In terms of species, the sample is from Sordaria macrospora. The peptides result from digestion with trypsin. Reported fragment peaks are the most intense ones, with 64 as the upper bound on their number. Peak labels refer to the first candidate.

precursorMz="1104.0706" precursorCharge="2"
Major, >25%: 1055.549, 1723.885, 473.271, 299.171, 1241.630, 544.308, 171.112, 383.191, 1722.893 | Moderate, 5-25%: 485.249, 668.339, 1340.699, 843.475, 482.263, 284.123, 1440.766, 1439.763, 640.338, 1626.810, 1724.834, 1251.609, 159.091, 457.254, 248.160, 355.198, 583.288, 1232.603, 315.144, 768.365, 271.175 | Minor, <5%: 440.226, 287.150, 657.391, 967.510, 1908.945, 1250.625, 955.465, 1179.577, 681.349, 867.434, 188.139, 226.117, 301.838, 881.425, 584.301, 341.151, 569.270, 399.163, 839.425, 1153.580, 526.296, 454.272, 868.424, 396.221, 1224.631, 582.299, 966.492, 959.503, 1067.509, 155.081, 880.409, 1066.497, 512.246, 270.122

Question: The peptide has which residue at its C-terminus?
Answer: Lysine, K.

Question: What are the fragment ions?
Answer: 1055.55 is y9, 473.27 is y4, 299.17 is b3, 1241.63 is y10, 544.31 is y5, 171.11 is b2, 383.19 is int(PGEV), 1722.89 is y15, 485.25 is b4, 668.34 is int(PGEVVW), 1340.70 is y11, 843.48 is y7, 482.26 is int(PGEVV), 284.12 is int(PGE), 1440.77 is y12 isotope, 1439.76 is y12, 159.09 is imm W, 457.25 is a4, 248.16 is y2, 583.29 is int(PDWIA), 1232.60 is b11-NH3, 315.14 is int(QW), 768.37 is b7, 271.18 is a3, 287.15 is int(QW-CO), 657.39 is y6, 1908.95 is y16, 867.43 is b8, 226.12 is int(PQ), 399.16 is int(WPD), 526.30 is y5-H2O, 582.30 is b5, 155.08 is int(PG), 512.25 is int(PDWI)

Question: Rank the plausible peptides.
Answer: GLQWPGEVVWPDWIAPQTK (confident)

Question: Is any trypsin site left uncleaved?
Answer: Missed cleavages: none.

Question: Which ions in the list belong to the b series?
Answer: b2, b3, b4, b5, b7 and b8.